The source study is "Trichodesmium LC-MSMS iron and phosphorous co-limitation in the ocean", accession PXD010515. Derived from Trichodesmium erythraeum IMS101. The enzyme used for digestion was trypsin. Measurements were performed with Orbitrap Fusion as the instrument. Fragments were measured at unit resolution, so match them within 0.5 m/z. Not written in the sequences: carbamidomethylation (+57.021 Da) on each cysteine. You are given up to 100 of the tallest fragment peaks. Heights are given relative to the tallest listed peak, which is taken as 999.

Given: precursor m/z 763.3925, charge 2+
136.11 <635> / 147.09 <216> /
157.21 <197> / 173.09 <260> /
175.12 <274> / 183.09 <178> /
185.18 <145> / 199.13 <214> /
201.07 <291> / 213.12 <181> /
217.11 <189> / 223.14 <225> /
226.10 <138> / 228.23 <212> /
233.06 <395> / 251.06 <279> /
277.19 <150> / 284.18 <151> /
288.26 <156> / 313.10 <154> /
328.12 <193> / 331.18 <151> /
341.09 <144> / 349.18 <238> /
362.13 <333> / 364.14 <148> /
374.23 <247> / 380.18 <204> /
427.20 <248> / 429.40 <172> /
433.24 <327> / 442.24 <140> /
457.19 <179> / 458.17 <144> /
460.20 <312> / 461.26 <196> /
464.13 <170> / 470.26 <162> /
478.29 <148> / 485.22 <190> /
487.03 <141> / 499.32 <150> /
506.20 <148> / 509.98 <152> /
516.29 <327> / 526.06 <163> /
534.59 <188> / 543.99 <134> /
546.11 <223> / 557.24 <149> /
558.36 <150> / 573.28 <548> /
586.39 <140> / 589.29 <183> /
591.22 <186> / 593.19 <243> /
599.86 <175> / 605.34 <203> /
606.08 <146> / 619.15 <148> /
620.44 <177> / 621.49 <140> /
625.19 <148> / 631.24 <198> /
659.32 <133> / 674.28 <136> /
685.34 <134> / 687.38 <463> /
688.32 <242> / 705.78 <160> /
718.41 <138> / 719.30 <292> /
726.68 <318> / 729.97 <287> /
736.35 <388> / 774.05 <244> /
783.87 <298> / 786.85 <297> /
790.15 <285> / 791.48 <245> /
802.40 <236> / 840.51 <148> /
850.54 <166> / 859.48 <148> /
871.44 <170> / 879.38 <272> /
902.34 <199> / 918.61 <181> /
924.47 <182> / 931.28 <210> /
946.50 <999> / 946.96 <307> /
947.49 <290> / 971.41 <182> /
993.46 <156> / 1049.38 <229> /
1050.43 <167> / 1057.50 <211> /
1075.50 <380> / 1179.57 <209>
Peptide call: YSEAEPLYLEALK
Certainty: 0.99
Modifications: none
Chemical formula: C71H108N14O23
Monoisotopic mass: 1524.7712 Da
Backbone bonds with an ion: 9 of 12
Protein: Tetratricopeptide TPR_2 (Tery_4362, Q10WM0)
Neutral mass: 1524.770 Da
Order not shown by the fragments: Y1-S2, P6-L7, A11-L12
Assigned peaks:
  147.09 y1 +K
  331.18 y3 +AL
  460.20 y4 +E
  573.28 y5 +L
  736.35 y6 +Y
  946.50 y8 +PL
  1075.50 y9 +E
  251.06 b2 +YS
  380.18 b3 +E
  442.24 y4-H2O
  719.30 y6-NH3
  1057.50 y9-H2O
  233.06 b2-H2O
  362.13 b3-H2O
  223.14 a2